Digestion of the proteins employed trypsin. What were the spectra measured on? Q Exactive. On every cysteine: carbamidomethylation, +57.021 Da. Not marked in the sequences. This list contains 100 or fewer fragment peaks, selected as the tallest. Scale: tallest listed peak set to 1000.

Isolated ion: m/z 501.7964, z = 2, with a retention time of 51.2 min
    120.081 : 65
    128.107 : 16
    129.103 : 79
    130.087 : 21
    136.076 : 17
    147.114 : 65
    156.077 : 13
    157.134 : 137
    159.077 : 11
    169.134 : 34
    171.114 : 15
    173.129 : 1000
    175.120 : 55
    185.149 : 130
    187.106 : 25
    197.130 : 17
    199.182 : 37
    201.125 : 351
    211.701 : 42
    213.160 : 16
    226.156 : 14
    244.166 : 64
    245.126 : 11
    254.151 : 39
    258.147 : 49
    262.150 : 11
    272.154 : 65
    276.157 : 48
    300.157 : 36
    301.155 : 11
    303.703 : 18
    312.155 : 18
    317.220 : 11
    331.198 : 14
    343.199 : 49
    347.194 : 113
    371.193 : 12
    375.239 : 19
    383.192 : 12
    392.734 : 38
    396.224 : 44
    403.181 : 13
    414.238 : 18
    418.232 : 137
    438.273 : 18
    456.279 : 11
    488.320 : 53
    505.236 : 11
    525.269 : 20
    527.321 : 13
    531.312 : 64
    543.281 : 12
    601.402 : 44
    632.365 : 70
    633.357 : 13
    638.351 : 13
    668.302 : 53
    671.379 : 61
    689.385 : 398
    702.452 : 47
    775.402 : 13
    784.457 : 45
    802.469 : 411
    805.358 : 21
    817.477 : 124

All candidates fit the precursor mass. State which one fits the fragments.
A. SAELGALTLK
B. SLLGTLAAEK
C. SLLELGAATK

It is B, SLLGTLAAEK. Looking at matched b and y ions, we get 2 for A, 9 for B and 4 for C.

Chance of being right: 99%
Matched peaks: 129.10 (y_1-H2O); 130.09 (y_1-NH3); 147.11 (y_1); 159.08 (internal-GT); 171.11 (internal-LG); 173.13 (a_2); 201.13 (b_2); 258.15 (y_2-H2O); 276.16 (y_2); 343.20 (internal-GTLA); 347.19 (y_3); 392.73 (y_8-H2O²⁺); 418.23 (y_4); 531.31 (y_5); 632.37 (y_6); 671.38 (y_7-H2O); 689.39 (y_7); 784.46 (y_8-H2O); 802.47 (y_8)